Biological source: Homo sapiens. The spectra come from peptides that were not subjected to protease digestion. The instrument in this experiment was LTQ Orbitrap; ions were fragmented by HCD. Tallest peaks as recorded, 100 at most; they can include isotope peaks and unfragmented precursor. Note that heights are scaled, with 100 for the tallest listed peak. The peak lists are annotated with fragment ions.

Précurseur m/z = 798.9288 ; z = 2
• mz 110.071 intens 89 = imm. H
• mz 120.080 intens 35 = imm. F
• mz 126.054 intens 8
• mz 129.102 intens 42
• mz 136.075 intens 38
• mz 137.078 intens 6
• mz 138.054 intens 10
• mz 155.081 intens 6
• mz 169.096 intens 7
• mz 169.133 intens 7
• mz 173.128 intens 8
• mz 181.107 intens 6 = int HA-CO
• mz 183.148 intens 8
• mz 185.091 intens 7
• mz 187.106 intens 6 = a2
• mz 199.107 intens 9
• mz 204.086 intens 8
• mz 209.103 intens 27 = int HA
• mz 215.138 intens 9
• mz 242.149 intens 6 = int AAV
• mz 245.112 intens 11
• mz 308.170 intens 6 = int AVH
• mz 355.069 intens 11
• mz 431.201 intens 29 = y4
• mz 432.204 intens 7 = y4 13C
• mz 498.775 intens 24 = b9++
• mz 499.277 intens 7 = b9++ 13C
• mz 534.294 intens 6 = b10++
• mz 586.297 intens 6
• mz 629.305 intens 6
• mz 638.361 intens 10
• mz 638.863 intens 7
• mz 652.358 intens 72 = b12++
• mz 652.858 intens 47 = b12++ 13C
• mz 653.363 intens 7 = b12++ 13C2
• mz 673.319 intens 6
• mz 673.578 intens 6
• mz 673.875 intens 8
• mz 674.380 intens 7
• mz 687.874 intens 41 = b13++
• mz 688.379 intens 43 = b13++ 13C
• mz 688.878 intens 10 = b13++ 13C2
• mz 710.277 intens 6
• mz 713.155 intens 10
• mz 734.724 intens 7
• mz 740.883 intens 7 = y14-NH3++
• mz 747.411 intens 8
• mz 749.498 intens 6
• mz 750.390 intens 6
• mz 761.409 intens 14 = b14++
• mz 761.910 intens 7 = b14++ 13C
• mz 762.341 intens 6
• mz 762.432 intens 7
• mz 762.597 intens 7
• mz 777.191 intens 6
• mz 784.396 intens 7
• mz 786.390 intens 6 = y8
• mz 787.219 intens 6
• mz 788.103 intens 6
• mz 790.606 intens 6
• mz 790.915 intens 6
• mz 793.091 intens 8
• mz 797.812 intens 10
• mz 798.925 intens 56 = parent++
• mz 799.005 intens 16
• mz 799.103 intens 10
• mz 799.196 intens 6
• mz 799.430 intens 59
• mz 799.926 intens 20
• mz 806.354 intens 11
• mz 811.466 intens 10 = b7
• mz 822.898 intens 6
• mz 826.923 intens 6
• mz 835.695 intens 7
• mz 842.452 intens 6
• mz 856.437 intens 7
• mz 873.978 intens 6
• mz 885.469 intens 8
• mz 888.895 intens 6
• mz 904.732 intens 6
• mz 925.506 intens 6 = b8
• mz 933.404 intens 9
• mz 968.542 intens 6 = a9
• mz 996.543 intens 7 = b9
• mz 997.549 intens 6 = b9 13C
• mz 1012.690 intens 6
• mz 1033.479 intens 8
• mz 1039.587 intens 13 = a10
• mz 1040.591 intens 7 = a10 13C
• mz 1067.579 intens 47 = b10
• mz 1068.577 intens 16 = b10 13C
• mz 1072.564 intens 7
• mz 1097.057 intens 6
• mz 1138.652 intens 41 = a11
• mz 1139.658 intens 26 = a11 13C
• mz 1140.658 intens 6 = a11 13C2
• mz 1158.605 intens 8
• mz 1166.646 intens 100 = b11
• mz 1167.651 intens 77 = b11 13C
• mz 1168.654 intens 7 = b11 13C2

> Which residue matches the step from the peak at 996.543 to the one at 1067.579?
For a gap of 71.036, the match is alanine (A), with residue mass 71.037.

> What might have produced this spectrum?
VDREVIVNAAVHAFG (confidence 99%)

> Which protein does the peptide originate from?
Low-density lipoprotein receptor-related protein 2 (LRP2, P98164), residues 2583 to 2597.

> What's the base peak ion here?
At m/z 1166.646 the ion is b11, which denotes the first 11 residues (VDREVIVNAAV), charge 1+.

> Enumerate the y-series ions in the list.
y4 and y8.